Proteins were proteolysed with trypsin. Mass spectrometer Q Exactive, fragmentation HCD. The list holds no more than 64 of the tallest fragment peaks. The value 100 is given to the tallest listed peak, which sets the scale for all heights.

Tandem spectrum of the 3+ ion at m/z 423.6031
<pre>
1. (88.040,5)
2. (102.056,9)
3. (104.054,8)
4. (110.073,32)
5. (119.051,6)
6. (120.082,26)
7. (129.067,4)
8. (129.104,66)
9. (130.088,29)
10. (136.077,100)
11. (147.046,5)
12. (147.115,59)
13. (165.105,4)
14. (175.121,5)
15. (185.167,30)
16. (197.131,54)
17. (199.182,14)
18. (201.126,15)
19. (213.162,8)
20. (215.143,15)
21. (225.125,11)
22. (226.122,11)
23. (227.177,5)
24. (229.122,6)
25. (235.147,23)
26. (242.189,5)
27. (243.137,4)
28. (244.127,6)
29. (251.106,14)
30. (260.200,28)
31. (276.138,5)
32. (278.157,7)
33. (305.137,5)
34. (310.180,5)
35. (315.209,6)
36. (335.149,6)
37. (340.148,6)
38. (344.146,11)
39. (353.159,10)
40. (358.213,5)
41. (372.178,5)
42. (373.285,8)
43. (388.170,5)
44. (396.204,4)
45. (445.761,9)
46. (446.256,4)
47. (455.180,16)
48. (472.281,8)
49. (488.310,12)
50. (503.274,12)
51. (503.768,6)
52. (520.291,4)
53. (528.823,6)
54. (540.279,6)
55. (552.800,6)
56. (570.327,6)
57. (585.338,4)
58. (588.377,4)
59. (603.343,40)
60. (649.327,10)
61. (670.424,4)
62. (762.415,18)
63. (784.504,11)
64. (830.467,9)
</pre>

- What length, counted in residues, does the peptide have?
  Length: 11 residues.

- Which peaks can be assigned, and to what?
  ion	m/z
y1	147.115
y3	315.209
y6	670.424
y7	830.467
y8(2+)	472.281
y9(2+)	528.823
b2	213.162
y1-H2O	129.104
y1-NH3	130.088
y2-NH3	201.126
a2	185.167

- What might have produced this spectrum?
  VILLC[+57.0215]NLKPAK (0.99)

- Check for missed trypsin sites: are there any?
  Zero.

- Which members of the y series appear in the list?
  y1, y3, y6, y7, y8 and y9.

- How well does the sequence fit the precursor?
  Theory gives m/z 423.5968; the error is then +14.8 ppm.

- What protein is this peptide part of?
  Aminoacyl tRNA synthase complex-interacting multifunctional protein 1 (AIMP1, Q12904), residues 207 to 217.